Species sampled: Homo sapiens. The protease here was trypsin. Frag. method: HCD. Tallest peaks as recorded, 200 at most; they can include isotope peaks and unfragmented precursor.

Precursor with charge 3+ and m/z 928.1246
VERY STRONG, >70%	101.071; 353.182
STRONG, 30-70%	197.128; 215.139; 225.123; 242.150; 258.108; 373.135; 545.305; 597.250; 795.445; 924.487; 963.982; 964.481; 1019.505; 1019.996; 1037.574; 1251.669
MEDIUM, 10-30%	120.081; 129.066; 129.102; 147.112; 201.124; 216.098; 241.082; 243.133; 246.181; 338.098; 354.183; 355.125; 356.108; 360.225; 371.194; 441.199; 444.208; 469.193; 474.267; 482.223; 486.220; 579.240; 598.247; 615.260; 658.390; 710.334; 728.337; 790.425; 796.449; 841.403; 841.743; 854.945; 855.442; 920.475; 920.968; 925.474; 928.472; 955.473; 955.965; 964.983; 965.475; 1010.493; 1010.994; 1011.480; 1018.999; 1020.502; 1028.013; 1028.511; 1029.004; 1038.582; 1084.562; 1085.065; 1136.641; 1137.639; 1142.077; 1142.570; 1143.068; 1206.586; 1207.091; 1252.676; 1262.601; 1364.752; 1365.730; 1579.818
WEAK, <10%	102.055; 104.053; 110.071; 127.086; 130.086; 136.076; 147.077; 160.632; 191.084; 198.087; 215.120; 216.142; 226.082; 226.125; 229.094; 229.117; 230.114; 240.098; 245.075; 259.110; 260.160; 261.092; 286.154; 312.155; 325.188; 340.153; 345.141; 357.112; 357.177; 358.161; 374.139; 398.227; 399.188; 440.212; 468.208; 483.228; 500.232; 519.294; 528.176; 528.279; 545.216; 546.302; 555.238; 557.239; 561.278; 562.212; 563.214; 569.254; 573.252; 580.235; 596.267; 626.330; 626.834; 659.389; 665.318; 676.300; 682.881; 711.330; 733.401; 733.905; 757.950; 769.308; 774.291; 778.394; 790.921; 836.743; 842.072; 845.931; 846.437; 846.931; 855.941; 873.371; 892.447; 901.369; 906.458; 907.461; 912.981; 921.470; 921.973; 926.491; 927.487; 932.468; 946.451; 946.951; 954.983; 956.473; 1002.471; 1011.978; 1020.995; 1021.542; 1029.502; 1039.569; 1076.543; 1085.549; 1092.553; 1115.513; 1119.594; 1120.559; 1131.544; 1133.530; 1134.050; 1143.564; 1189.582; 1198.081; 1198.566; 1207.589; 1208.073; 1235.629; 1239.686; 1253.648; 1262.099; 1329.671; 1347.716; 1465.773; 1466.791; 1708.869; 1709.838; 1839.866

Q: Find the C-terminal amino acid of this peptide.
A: K, lysine.

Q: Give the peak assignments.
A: 101.07 (immonium Q), 102.06 (a1+), 104.05 (immonium M), 110.07 (immonium H), 129.10 (y1-H2O+), 130.09 (y1-NH3+), 147.11 (y1+), 198.09 (internal QS-H2O), 201.12 (internal DI-CO), 215.14 (a2+), 216.10 (internal QS), 216.14 (a2+ iso1), 225.12 (b2-H2O+), 226.13 (b2-H2O+ iso1), 229.09 (internal NN), 229.12 (internal DI), 230.11 (internal QE-CO), 240.10 (internal QE-H2O), 242.15 (internal LQ), 243.13 (b2+), 245.08 (internal ED), 246.18 (y2+), 258.11 (internal QE), 259.11 (internal QE iso1), 261.09 (internal ME), 345.14 (internal ENT), 353.18 (b3-H2O+), 354.18 (b3-H2O+ iso1), 355.13 (internal QED-H2O), 357.18 (internal DIQ), 358.16 (internal EDI), 360.23 (y3+), 371.19 (b3+), 373.14 (internal QED), 374.14 (internal QED iso1), 398.23 (y7++), 444.21 (internal DIQS), 474.27 (y4+), 482.22 (b4-H2O+), 483.23 (b4-H2O+ iso1), 486.22 (internal LQED), 500.23 (b4+), 519.29 (y9++), 528.28 (y5-NH3+), 545.31 (y5+), 597.25 (b5-H2O+), 615.26 (b5+), 626.33 (y11++), 626.83 (y11++ iso1), 658.39 (y6+), 659.39 (y6+ iso1), 682.88 (y12++), 710.33 (b6-H2O+), 728.34 (b6+), 733.40 (y13++), 733.91 (y13++ iso1), 790.43 (y14++), 790.92 (y14++ iso1), 795.45 (y7+), 796.45 (y7+ iso1), 845.93 (y15-H2O++), 846.44 (y15-NH3++), 846.93 (y15-NH3++ iso1), 854.95 (y15++), 855.44 (y15++ iso1), 855.94 (y15++ iso2), 907.46 (y8-NH3+), 920.48 (y16++), 924.49 (y8+), 954.98 (y17-H2O++), 955.47 (y17-NH3++), 963.98 (y17++), 964.48 (y17++ iso1), 964.98 (y17++ iso2), 1019.00 (y18-H2O++), 1019.51 (y18-NH3++), 1028.01 (y18++), 1028.51 (y18++ iso1), 1029.00 (y18++ iso2), 1029.50 (y18++ iso3), 1037.57 (y9+), 1038.58 (y9+ iso1), 1084.56 (y19++), 1085.07 (y19++ iso1), 1136.64 (y10+), 1137.64 (y10+ iso1), 1142.08 (y20++), 1142.57 (y20++ iso1), 1143.07 (y20++ iso2), 1143.56 (y20++ iso3), 1198.08 (y21-NH3++), 1206.59 (y21++), 1207.09 (y21++ iso1), 1207.59 (y21++ iso2), 1251.67 (y11+), 1252.68 (y11+ iso1), 1262.10 (y22-NH3++), 1347.72 (y12-NH3+), 1364.75 (y12+), 1708.87 (y15+)

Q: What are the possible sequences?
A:
  ELQEDIQSMENTLDVIEHLANNVK - confident